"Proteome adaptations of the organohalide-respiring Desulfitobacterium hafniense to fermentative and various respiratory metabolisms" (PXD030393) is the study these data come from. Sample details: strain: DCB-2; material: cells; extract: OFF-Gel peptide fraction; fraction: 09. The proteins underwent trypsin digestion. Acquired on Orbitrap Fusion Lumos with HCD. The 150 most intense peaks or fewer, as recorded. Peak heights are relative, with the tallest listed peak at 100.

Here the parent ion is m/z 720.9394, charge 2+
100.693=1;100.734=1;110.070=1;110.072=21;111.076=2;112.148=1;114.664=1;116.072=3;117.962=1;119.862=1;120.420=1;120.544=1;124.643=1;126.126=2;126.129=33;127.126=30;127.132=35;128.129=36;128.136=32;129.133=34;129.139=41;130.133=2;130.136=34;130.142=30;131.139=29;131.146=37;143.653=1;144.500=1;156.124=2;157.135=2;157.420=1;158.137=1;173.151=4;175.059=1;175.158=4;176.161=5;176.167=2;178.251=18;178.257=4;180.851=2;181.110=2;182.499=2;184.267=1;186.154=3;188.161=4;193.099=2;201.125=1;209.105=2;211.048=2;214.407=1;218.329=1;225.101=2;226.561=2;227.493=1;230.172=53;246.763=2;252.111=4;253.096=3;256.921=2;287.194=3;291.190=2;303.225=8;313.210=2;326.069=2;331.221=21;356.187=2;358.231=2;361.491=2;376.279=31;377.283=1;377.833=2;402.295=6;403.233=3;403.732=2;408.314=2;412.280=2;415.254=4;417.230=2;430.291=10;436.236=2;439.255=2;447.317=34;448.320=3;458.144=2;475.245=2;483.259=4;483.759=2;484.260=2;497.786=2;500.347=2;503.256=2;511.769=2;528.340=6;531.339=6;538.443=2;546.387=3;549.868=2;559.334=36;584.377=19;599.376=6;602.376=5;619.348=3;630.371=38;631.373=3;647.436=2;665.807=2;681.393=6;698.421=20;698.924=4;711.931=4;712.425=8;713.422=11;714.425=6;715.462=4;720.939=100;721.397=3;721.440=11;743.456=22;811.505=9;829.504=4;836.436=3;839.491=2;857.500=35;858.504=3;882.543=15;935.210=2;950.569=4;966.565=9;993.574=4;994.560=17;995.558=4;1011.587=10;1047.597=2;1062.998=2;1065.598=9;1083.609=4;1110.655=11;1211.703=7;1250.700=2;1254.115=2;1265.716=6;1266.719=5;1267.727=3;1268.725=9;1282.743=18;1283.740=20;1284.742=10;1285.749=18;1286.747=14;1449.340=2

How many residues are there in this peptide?
9 residues long.

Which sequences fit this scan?
(+229.16)-TVEAINHAK(+229.16)
Confidence in the match: high

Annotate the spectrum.
precursor^2 = 720.939, tag ion = 230.172, tag reporter = 129.139, b4 = 630.371, tag reporter = 131.146, tag reporter = 128.129, b3 = 559.334, b6 = 857.500, tag reporter = 127.132, tag reporter = 129.133, y2 = 447.317, tag reporter = 130.136, tag reporter = 126.129, tag reporter = 128.136, y1 = 376.279, tag reporter = 127.126, tag reporter = 130.142, tag reporter = 131.139, b5 = 743.456, b1 = 331.221, imm(H) = 110.072, y4 = 698.421, y3 = 584.377, b7 = 994.560, y6 = 882.543, y8 = 1110.655, precursor^2 M+1 = 721.440, y7 = 1011.587, b2 = 430.291, a7 = 966.565, y5 = 811.505, b8 = 1065.598, a1 = 303.225, precursor-NH3^2 = 712.425, a2 = 402.295, y4-NH3 = 681.393, a3 = 531.339, a4 = 602.376, precursor-H2O^2 = 711.931, a6 = 829.504, a5 = 715.462, internal-NH = 252.111, y7-H2O = 993.574, b7 M+1 = 995.558, y2 M+1 = 448.320, b4 M+1 = 631.373, b6 M+1 = 858.504, b6-H2O = 839.491, internal-AINH = 436.236, tag reporter = 130.133, internal-HA-CO = 181.110, internal-HA = 209.105, tag reporter = 126.126, b2-H2O = 412.280, b7^2 = 497.786, imm(H) M+1 = 111.076, y1 M+1 = 377.283

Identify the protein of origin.
Translation initiation factor IF-2 (infB, Q24UI6), residues 561 to 569.

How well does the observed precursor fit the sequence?
Using the theoretical m/z of 720.9324, one obtains an error of +9.7 ppm.